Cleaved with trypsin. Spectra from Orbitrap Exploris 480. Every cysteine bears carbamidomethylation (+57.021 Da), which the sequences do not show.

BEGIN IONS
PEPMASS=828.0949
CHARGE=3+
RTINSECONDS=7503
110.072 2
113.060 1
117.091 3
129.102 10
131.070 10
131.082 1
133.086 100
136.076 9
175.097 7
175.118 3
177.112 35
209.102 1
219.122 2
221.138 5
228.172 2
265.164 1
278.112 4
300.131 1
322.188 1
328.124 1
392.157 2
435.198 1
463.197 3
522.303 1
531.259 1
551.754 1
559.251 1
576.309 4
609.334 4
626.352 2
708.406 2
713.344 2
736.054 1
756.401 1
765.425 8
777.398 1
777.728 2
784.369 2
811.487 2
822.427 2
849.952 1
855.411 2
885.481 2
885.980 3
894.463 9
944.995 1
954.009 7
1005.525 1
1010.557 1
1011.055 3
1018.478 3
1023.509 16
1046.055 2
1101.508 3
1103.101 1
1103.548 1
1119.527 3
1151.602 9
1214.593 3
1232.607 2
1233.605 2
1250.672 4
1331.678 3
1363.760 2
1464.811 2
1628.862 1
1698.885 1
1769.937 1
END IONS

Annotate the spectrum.
y1 +R: 175.118
y4 +ALY: 522.303
y5 +S: 609.334
y6 +V: 708.406
y7 +G: 765.425
y8 +E: 894.463
y9 +E: 1023.509
y10 +K: 1151.602
y10^2+: 576.309
y11 +V: 1250.672
y12 +I: 1363.760
y13 +T: 1464.811
y15 +AY: 1698.885
y15^2+: 849.952
y16 +A: 1769.937
y16^2+: 885.481
y17^2+ +H: 954.009
y18^2+ +I: 1010.557
y19^2+ +A: 1046.055
y20^2+ +N: 1103.101
b2 +YN: 278.112
b3 +N: 392.157
b4 +A: 463.197
b6 +IH: 713.344
b7 +A: 784.369
b8 +A: 855.411
b9 +Y: 1018.478
b10 +T: 1119.527
b11 +I: 1232.607
b12 +V: 1331.678
y17-H2O^2+: 944.995
b5-NH3: 559.251
b10-H2O: 1101.508
b10-NH3^2+: 551.754
b11-H2O: 1214.593
a4: 435.198
parent-NH3^3+: 822.427
int NNA: 300.131
int AIH: 322.188
Imm-H: 110.072
Imm-Y: 136.076
y16^2+ isotope: 885.980
y18^2+ isotope: 1011.055
b11 isotope: 1233.605

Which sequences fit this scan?
YNNAIHAAYTIVKEEGVSALYR
Estimated confidence: near certain

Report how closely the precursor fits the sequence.
A theoretical m/z of 828.0957 puts the error at -0.9 ppm.

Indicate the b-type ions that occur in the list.
b2, b3, b4, b6, b7, b8, b9, b10, b11 and b12.

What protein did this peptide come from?
Succinate/fumarate mitochondrial transporter (SFC1, P33303), residues 155 to 176.